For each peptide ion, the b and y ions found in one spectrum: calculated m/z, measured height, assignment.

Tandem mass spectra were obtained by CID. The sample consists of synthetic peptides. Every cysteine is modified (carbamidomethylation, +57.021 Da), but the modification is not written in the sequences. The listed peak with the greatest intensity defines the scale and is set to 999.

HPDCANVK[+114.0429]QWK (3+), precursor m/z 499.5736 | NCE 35
147.113 30 y1
231.129 50 y3 2+
235.119 100 b2
255.592 20 b4 2+
291.110 60 b5 2+
333.192 190 y2
348.132 90 b6 2+
350.146 40 b3
352.198 140 y4 2+
397.666 110 b7 2+
401.732 170 y5 2+
458.754 80 y6 2+
461.251 999 y3
510.177 160 b4
518.735 40 b8 2+
574.287 190 y8 2+
581.214 130 b5
631.801 70 y9 2+
675.804 200 b10 2+
680.327 749 y10 2+
695.257 330 b6
703.389 470 y4
794.325 200 b7
802.457 110 y5
916.500 30 y6

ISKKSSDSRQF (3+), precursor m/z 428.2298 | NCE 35
166.086 20 y1
201.123 40 b2
373.706 130 b7 2+
413.688 100 y7 2+
450.246 20 y3
457.313 10 b4
477.736 90 y8 2+
495.272 20 b9 2+
537.278 160 y4
541.783 280 y9 2+
559.302 70 b10 2+
585.299 999 y10 2+
652.305 30 y5
739.337 20 y6
826.369 40 y7
954.464 20 y8

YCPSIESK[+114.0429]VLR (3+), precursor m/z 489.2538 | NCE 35
175.119 50 y1
288.203 50 y2
315.208 10 y4 2+
324.101 260 b2
358.724 80 y5 2+
387.271 70 y3
423.246 40 y6 2+
479.788 150 y7 2+
508.186 20 b4
523.304 10 y8 2+
540.245 10 b8 2+
571.830 999 y9 2+
589.779 20 b9 2+
621.270 40 b5
629.409 20 y4
646.321 20 b10 2+
651.845 40 y10 2+
716.441 50 y5
750.313 30 b6
845.484 20 y6
958.568 10 y7

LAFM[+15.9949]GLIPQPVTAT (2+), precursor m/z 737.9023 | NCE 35
292.150 10 y3
479.232 10 b4
488.271 90 y5
536.254 20 b5
649.338 310 b6
713.383 999 y7
762.422 969 b7
826.467 310 y8
987.533 140 b9
996.572 10 y10
1183.654 60 b11
1284.702 20 b12